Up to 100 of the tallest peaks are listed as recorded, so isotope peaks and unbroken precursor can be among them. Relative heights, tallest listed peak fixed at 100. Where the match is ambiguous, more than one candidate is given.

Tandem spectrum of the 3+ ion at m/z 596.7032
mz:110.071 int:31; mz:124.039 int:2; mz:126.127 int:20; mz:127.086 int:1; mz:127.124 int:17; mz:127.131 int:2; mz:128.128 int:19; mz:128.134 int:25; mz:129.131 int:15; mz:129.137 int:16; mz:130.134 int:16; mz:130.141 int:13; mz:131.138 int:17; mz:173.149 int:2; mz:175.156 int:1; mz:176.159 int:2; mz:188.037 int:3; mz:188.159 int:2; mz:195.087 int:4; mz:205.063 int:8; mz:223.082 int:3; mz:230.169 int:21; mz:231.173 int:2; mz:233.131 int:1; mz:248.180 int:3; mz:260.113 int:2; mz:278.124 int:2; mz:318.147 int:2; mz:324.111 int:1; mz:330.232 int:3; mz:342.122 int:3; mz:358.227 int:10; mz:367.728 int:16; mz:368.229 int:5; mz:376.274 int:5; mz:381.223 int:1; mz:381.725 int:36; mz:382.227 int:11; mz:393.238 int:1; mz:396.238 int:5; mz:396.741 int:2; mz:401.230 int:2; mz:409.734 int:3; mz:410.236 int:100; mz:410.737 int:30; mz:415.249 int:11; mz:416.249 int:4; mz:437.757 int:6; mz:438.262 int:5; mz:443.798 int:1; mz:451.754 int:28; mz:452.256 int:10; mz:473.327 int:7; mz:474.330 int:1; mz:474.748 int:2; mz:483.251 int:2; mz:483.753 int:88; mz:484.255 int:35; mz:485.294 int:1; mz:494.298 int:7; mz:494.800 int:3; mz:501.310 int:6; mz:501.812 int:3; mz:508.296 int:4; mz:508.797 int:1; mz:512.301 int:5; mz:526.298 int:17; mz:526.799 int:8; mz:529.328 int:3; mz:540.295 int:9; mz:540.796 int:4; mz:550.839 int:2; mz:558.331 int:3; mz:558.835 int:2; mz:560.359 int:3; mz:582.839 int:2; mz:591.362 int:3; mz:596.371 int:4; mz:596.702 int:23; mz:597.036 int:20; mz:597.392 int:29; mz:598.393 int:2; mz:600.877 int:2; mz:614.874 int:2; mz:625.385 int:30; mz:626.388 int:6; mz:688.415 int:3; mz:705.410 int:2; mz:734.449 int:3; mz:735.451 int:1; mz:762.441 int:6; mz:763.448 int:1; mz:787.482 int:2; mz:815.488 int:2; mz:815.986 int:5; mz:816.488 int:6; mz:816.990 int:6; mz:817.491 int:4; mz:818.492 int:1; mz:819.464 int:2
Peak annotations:
y_1	376.274
y_2	473.327
y_3	560.359
y_5	787.482
y_6 2+	451.754
b_2	529.328
b_3 2+	443.798
b_4 2+	501.310
b_5 2+	558.331
b_6 2+	614.874
parent 3+	596.702
cleaved tag	230.169
tag reporter	126.127
tag reporter	127.124
tag reporter	127.131
tag reporter	128.128
tag reporter	128.134
tag reporter	129.131
tag reporter	129.137
tag reporter	130.134
tag reporter	130.141
tag reporter	131.138
cleaved tag iso1	231.173
y_6 2+ iso1	452.256
y_2 iso1	474.330
b_4 2+ iso1	501.812
b_5 2+ iso1	558.835
parent 3+ iso1	597.036
Potential peptides:
* (+229.16)-WIK(+229.16)DNISPK(+229.16): 90%
Mods: a TMT 6/10/11-plex tag on the N-terminus, a TMT 6/10/11-plex tag on K3 and a TMT 6/10/11-plex tag on K9
Chemical formula: C75[13C]12H141N16[15N]3O20
Error: -2.0 ppm
Share of listed intensity explained: 32%
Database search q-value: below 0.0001
Source protein: Eukaryotic translation initiation factor 4 gamma 2 (Eif4g2, Q62448)
Residues: 752-760
Organism: Mus musculus
Observed mass: 1787.088 Da

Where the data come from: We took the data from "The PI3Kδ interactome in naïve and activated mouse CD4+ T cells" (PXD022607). The sample was taken from Mus musculus. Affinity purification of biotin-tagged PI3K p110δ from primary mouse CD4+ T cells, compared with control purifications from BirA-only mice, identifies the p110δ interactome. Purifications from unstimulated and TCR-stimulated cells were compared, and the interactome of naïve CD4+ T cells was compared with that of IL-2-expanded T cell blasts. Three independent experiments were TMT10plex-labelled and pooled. Streptavidin pull-down of p110δ-AviTag or control from lysates; in-gel trypsin digestion; TMT10plex labelling; high-pH reversed-phase fractionation; nLC-MS/MS on Q Exactive Plus with HCD. Sample conditions: material: CD4+ T cell blasts; extract: streptavidin affinity purification; mixed: p110δ-AviTag vs control pull-down, unstimulated vs TCR-stimulated. Enzyme: trypsin. Data were collected with HCD fragmentation on Q Exactive Plus.